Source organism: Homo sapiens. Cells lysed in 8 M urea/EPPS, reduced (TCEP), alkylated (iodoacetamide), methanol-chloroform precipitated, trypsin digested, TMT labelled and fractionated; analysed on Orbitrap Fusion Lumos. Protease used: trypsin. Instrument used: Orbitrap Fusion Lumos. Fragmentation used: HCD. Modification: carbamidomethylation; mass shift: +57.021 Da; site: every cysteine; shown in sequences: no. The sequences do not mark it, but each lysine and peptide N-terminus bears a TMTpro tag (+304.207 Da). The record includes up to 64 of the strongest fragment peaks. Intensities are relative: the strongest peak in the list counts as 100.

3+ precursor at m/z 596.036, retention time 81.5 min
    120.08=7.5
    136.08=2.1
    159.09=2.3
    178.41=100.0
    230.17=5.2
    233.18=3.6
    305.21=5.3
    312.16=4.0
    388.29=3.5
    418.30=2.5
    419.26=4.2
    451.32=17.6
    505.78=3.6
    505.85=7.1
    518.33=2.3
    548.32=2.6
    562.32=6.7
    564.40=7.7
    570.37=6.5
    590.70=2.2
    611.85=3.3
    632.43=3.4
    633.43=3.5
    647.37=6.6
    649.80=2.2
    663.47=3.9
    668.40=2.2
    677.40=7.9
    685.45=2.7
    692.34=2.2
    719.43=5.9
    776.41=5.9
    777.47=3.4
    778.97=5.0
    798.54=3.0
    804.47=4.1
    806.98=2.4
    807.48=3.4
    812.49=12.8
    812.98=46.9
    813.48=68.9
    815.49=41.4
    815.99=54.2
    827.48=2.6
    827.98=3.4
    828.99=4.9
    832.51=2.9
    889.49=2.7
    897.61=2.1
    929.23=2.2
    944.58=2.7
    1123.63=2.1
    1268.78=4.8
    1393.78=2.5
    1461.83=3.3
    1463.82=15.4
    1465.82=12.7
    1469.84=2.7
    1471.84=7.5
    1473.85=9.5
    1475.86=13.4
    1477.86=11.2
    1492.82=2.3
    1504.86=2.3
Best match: unassigned
Measured neutral mass: 1785.086 Da